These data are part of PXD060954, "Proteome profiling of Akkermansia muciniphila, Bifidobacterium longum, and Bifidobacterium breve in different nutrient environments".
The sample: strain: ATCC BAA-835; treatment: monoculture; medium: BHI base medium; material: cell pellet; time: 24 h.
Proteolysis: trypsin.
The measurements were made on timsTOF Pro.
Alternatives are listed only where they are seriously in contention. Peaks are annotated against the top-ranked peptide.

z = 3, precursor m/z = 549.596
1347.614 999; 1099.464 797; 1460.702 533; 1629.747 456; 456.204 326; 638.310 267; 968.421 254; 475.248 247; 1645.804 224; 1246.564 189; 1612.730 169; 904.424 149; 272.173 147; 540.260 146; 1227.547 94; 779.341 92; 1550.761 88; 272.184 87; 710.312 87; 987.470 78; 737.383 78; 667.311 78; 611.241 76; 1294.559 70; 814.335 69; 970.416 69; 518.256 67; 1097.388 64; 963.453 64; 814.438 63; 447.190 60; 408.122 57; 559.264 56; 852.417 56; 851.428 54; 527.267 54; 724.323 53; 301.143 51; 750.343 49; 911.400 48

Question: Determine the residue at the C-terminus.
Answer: That is lysine (K).

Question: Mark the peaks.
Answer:
475.248	y5+
638.310	y6+
737.383	y7+
851.428	y8+
559.264	y10++
1246.564	y11+
1347.614	y12+
1460.702	y13+
447.190	b7-NH3++
272.173	a2+

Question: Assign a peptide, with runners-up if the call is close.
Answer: WITEEHNVYPSSGK (confident)